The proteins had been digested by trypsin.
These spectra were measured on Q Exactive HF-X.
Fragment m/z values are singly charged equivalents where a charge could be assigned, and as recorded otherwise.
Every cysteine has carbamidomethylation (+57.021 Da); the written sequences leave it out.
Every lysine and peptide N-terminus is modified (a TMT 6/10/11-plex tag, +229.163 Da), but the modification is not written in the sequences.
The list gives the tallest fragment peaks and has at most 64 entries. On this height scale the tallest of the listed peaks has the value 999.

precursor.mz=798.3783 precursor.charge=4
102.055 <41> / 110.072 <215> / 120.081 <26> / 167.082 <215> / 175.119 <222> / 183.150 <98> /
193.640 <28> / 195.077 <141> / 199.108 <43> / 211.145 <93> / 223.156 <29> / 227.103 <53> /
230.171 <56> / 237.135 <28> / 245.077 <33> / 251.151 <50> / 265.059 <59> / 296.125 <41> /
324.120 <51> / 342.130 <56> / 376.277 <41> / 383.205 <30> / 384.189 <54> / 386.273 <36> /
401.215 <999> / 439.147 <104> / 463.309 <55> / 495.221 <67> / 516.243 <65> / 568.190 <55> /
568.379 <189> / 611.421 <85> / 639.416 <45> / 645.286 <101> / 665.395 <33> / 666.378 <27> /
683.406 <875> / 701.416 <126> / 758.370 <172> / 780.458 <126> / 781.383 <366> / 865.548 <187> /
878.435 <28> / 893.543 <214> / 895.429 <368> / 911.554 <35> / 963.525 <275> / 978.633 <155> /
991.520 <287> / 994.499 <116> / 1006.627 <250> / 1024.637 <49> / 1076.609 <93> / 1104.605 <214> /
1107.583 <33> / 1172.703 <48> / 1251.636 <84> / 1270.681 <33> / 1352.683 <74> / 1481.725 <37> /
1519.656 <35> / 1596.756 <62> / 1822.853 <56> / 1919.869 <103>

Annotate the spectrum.
y(1) at 175.119; y(3) at 401.215; y(4) at 516.243; y(5) at 645.286; y(6) at 758.370; y(7) at 895.429; y(8) at 994.499; y(9) at 1107.583; y(11) at 1251.636; y(12) at 1352.683; y(13) at 1481.725; y(14) at 1596.756; y(16) at 1822.853; b(1) at 386.273; b(1)(2+) at 193.640; b(4) at 781.383; b(5) at 878.435; b(6) at 991.520; b(7) at 1104.605; y(3)-18 at 383.205; y(3)-17 at 384.189; b(3)-98 at 568.379; b(4)-98 at 683.406; b(5)-98 at 780.458; b(6)-98 at 893.543; b(7)-98 at 1006.627; b(9)-98 at 1270.681; a(6) at 963.525; a(7) at 1076.609; internal PL-28 at 183.150; internal PE-28 at 199.108; internal PL at 211.145; internal HL-28 at 223.156; internal PE at 227.103; internal VH at 237.135; internal ED at 245.077; internal HL at 251.151; internal PS[Phospho] at 265.059; internal PED-18 at 324.120; internal PED at 342.130; internal HLED at 495.221; imm. E at 102.055; imm. H at 110.072; tag ion at 230.171

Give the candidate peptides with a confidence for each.
RLS[Phospho]DPLLPS[Phospho]PEDETGSLVHLEDPER [confident, 99%]